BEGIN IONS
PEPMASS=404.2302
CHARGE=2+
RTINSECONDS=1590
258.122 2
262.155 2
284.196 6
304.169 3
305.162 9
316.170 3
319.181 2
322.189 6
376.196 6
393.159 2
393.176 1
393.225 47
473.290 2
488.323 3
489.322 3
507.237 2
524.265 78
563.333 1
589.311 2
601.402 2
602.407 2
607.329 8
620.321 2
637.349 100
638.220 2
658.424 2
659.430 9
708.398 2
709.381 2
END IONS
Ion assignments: 322.189: y2, 393.225: y3, 524.265: y4, 637.349: y5, 319.181: y5++, 284.196: b3, 305.162: y2-NH3, 376.196: y3-NH3, 507.237: y4-NH3, 620.321: y5-NH3, 316.170: internal-LMA
Candidate: GILMAFR (confidence 99%)
Modified residues: none | Monoisotopic mass: 806.4473 Da | Backbone bonds with an ion: 4 of 6 | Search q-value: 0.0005 | From protein: Response regulator (BHS09_05610, A0A4Y6AXJ5) | Taxon: Myxococcus xanthus

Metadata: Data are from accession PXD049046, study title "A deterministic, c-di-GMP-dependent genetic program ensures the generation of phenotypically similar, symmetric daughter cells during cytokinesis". This sample is of Myxococcus xanthus origin. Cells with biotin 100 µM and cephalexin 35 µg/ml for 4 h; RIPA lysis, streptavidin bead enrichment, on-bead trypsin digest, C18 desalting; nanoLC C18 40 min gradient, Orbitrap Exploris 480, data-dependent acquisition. Proteolytic enzyme: trypsin. The spectra come from Orbitrap Exploris 480, and fragmentation was by HCD.